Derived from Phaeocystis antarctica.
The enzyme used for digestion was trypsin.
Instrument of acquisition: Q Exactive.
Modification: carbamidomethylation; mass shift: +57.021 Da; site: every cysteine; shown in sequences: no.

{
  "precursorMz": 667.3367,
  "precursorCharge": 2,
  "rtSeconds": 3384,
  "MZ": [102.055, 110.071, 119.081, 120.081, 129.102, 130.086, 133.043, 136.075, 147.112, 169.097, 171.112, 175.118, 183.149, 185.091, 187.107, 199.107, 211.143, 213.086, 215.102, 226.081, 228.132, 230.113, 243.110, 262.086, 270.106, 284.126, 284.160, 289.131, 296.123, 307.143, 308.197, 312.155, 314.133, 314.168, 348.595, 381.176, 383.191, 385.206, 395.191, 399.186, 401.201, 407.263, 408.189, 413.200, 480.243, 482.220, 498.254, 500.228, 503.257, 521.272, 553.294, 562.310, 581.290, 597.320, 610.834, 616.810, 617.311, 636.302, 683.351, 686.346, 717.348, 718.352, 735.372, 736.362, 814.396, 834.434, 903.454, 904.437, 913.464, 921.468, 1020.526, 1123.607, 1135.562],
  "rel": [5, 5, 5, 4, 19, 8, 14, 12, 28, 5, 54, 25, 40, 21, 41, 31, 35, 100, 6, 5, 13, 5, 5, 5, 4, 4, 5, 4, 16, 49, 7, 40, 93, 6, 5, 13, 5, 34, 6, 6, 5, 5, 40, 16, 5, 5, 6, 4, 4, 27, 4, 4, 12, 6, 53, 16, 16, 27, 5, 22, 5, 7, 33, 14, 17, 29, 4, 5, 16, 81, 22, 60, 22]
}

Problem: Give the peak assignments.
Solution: y1-18 at 129.102, y1-17 at 130.086, imm. C(cam) at 133.043, y1 at 147.112, int(VS-18) at 169.097, a2 at 171.112, int(PD-28) at 185.091, int(VS) at 187.107, b2 at 199.107, int(PD) at 213.086, int(DV) at 215.102, int(TC) at 262.086, y2-18 at 289.131, b3-18 at 296.123, y2 at 307.143, int(PDV) at 312.155, b3 at 314.133, int(VVD) at 314.168, a4 at 385.206, b4-18 at 395.191, int(PDVS) at 399.186, int(DVSV) at 401.201, y3 at 408.189, b4 at 413.200, b5-18 at 482.220, int(PDVSV) at 498.254, b5 at 500.228, y4-18 at 503.257, y4 at 521.272, b6-18 at 581.290, int(PDVSVV) at 597.320, y11^2 at 616.810, y11^2 iso1 at 617.311, y5 at 636.302, y6-18 at 717.348, y6 at 735.372, y7 at 834.434, y8-18 at 903.454, y8-17 at 904.437, y8 at 921.468, y9 at 1020.526, y10 at 1135.562

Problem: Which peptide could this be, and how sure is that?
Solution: {"TPDVSVVDLTCK": "99%"}

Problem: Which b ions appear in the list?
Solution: b2, b3, b4 and b5.